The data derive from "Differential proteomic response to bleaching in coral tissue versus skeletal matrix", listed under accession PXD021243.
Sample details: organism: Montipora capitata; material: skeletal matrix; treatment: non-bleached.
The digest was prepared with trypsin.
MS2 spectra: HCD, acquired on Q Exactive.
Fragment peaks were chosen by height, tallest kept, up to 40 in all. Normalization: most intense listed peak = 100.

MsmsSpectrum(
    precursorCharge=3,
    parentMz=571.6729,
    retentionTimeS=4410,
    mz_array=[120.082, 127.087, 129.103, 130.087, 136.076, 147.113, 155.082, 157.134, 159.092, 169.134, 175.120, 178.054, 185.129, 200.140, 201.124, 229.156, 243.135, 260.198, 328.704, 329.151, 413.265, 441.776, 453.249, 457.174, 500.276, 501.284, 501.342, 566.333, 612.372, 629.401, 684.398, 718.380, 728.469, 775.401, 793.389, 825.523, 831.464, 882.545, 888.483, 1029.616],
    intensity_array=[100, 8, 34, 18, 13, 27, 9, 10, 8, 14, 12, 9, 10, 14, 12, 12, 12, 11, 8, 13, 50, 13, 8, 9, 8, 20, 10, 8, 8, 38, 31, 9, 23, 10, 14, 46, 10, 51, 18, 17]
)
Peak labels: 147.113 is y1+ +K, 260.198 is y2+ +I, 501.342 is y4+ +QL, 629.401 is y5+ +Q, 728.469 is y6+ +V, 825.523 is y7+ +P, 413.265 is y7++, 882.545 is y8+ +G, 441.776 is y8++, 1029.616 is y9+ +F, 185.129 is b2+ +IA, 684.398 is b6+, 831.464 is b7+ +F, 888.483 is b8+ +G, 129.103 is y1-H2O+, 130.087 is y1-NH3+, 612.372 is y5-NH3+, 157.134 is a2+, 127.087 is GP-CO internal, 155.082 is GP internal, 200.140 is AK internal, 243.135 is EI internal, 453.249 is PVQQ internal, 500.276 is KEEI internal, 566.333 is PVQQL internal, 120.082 is imm F
Shortlist:
* IAKEEIFGPVQQLIK, probability 99%
Formula: C80H133N19O22
Theoretical neutral mass: 1711.9873 Da
Mass error: +5.6 ppm
Explained intensity: 79%
Residues whose order the peaks leave open: I1-A2, K3-I6, Q12-L13